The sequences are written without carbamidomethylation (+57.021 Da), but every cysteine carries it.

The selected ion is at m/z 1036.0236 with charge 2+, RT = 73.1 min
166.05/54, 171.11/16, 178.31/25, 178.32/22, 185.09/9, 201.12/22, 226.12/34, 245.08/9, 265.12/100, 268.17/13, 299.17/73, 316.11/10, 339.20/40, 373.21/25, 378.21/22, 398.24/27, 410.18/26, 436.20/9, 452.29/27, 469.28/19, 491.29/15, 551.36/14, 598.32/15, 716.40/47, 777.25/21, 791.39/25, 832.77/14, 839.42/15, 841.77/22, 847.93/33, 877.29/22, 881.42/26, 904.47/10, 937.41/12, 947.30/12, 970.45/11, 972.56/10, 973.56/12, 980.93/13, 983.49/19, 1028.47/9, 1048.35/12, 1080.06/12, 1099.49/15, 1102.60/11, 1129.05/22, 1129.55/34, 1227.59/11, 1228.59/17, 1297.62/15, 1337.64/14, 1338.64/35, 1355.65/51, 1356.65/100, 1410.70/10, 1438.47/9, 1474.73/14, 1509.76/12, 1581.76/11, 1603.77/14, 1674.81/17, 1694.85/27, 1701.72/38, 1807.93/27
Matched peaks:
m/z 166.05: y1
m/z 265.12: y2
m/z 378.21: y3
m/z 491.29: y4
m/z 716.40: y6
m/z 972.56: y8
m/z 171.11: b2
m/z 299.17: b3
m/z 398.24: b4
m/z 469.28: b5
m/z 598.32: b6
m/z 970.45: b9
m/z 1099.49: b10
m/z 1227.59: b11
m/z 1355.65: b12
m/z 201.12: y2-64
m/z 1337.64: b12-18
m/z 316.11: int AED
m/z 339.20: int PQL
m/z 452.29: int PQLI
m/z 551.36: int PQLIV
Best match: GLQVAEDQEEKQPQLIVM[Oxidation] (99%)
PTMs: oxidation on M18
Chemical formula: C88H147N23O32S
Calculated monoisotopic mass: 2070.0303 Da
Error: +1.1 ppm
Cleavages seen: 13 of 17
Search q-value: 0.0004
Neutral mass: 2070.033 Da
Peptide ends: one end was not made by the enzyme

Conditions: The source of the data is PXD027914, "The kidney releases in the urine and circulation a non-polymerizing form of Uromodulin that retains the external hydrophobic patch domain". The analysed material came from Homo sapiens. Sample conditions: method: Orbitrap Fusion Lumos, chymotrypsin digest, EThcD. enzyme=chymotrypsin. Fragmentation type: HCD.